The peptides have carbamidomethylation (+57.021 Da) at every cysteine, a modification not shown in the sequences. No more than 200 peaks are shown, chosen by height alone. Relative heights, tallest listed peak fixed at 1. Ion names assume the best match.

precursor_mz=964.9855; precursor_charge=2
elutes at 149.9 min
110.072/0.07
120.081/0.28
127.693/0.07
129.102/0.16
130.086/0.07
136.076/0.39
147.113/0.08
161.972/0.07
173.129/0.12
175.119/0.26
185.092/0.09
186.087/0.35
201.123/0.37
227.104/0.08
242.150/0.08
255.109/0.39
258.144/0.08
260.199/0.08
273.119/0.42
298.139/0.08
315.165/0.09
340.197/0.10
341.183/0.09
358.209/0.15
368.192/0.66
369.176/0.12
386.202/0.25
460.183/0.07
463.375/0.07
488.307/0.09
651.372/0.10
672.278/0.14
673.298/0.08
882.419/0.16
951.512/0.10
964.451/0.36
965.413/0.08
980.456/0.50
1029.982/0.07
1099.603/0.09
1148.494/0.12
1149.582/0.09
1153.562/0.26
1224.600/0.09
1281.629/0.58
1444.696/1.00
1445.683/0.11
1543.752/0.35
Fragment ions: 147.113 (y1), 260.199 (y2), 488.307 (y4), 651.372 (y5), 951.512 (y8), 1153.562 (y10), 1224.600 (y11), 1281.629 (y12), 1444.696 (y13), 1543.752 (y14), 186.087 (b2), 273.119 (b3), 386.202 (b4), 129.102 (y1-H2O), 130.086 (y1-NH3), 255.109 (b3-H2O), 368.192 (b4-H2O), 369.176 (b4-NH3), 358.209 (a4), 173.129 (internal-SL-CO), 201.123 (internal-SL), 315.165 (internal-NSL), 136.076 (Imm-Y)
Ranked matches:
#1 ANSLVYGASDSNVYDLLK	very strong
Modified residues: none | Elemental formula: C85H133N21O30 | Monoisotopic mass: 1927.9527 Da | Error: +1.9 ppm | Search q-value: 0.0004 | Protein's organism: Homo sapiens | Precursor neutral mass: 1927.956 Da | Order taken from the database: A1-N2, S9-D10, S11-V13, D15-L16

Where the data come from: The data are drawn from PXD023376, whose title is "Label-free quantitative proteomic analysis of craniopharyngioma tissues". Source species: Homo sapiens. Digestion protease: trypsin. The measurements used Q Exactive Plus as the mass spectrometer and HCD for fragmentation.